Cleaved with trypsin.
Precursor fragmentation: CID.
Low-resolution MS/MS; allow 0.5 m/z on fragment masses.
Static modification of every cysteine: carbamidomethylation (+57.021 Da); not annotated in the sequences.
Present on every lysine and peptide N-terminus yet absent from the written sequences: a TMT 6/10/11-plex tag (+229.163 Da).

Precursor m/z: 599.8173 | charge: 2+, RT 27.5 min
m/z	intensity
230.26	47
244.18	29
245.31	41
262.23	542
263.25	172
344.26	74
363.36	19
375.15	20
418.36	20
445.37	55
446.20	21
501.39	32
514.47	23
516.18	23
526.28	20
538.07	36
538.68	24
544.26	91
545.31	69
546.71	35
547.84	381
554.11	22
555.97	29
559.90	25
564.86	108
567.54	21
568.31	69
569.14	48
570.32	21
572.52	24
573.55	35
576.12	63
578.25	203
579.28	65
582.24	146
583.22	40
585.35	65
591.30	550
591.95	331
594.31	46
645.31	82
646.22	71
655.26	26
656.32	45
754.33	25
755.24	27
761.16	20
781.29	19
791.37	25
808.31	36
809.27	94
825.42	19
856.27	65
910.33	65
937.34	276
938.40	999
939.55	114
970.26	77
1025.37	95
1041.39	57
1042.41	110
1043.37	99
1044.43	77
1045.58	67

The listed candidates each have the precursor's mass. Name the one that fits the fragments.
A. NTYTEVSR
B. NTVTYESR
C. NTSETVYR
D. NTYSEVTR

B, NTVTYESR. Count of matched b and y ions: 7 for A, 10 for B, 4 for C and 5 for D.

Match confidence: 99%
What each peak is: y_2-H2O (244.18); y_2 (262.23); b_1 (344.26); b_2 (445.37); b_2 M+1 (446.20); a_3 (516.18); b_3-H2O (526.28); b_3 (544.26); y_4 (554.11); b_4 (645.31); y_5 (655.26); y_6 (754.33); b_5-NH3 (791.37); b_5 (808.31); b_6 (937.34)